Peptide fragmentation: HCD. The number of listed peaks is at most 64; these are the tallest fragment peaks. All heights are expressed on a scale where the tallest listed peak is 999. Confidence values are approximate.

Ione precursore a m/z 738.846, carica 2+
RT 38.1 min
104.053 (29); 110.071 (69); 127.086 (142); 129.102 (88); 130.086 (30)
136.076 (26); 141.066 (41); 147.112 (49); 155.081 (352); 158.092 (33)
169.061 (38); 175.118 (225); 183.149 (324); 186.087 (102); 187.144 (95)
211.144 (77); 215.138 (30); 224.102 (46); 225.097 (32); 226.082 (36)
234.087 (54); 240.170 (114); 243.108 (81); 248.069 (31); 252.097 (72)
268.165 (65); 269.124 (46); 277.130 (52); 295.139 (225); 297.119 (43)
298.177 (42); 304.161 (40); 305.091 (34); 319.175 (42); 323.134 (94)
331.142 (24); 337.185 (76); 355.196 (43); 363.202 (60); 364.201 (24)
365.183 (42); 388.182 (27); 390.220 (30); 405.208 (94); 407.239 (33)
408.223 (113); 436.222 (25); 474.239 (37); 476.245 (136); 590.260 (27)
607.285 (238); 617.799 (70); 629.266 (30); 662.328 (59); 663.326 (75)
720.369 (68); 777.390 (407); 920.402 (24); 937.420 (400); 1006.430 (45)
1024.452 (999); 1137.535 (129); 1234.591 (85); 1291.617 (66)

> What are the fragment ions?
175.118 y1 +R, 304.161 y2 +E, 405.208 y3 +T, 476.245 y4 +A, 607.285 y5 +M, 720.369 y6 +I, 777.390 y7 +G, 937.420 y8 +C[+57.0215], 1024.452 y9 +S, 1137.535 y10 +I, 1234.591 y11 +P, 617.799 y11^2, 1291.617 y12 +G, 186.087 b2 +AN, 243.108 b3 +G, 388.182 y3-NH3, 590.260 y5-NH3, 920.402 y8-NH3, 169.061 b2-NH3, 225.097 b3-H2O, 226.082 b3-NH3, 323.134 b4-NH3, 436.222 b5-NH3, 158.092 a2, 127.086 internal GP-CO, 155.081 internal GP, 183.149 internal PI-CO, 211.144 internal PI, 248.069 internal SC[+57.0215], 268.165 internal GPI, 269.124 internal NGP, 298.177 internal PIS, 305.091 internal SC[+57.0215]G, 331.142 internal C[+57.0215]GI, 355.196 internal GPIS, 104.053 imm. M

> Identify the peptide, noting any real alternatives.
ANGPISC[+57.0215]GIMATER 99%

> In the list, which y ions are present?
y1, y2, y3, y4, y5, y6, y7, y8, y9, y10, y11 and y12.

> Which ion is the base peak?
m/z 1024.452, ion y9, the last 9 residues (SCGIMATER), charge 1+.

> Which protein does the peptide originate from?
Cathepsin Z (CTSZ, Q9UBR2), residues 208 to 221.